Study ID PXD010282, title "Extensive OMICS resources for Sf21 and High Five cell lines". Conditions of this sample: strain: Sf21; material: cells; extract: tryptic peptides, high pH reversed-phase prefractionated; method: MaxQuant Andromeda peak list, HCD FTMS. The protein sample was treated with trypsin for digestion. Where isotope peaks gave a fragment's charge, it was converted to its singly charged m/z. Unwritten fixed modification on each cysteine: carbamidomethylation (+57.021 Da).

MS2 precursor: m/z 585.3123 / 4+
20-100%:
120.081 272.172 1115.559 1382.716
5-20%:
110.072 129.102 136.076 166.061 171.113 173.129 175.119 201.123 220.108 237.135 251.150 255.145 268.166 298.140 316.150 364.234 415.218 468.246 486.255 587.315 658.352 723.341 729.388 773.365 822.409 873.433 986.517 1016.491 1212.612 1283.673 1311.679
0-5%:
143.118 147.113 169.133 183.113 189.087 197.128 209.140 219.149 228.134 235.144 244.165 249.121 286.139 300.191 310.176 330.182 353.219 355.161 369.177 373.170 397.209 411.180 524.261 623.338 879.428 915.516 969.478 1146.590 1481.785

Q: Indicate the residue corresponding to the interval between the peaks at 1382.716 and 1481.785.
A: The gap is 99.069, which matches valine (V), residue mass 99.068.

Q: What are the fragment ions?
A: 110.072: Imm-H | 143.118: internal VA-CO | 169.133: internal PV-CO | 171.113: internal VA | 173.129: internal SI-CO | 175.119: y_1 | 183.113: internal SI-H2O | 197.128: internal PV | 201.123: internal SI | 209.140: a_2 | 228.134: internal VQ | 237.135: b_2 | 251.150: internal IH | 255.145: y_2-NH3 | 268.166: internal PVA | 272.172: y_2 | 298.140: internal SLD-H2O | 316.150: internal SLD | 364.234: internal IHL | 397.209: internal EPVA | 587.315: y_5 | 658.352: y_6 | 729.388: y_7 | 873.433: b_9 | 986.517: b_10 | 1115.559: b_11 | 1212.612: b_12 | 1311.679: b_13 | 1382.716: b_14 | 1481.785: b_15

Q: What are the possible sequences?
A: VHGAGNSIHLEPVAVQAASLDPR
How sure: very high, 99%
Lower-ranked matches: none in contention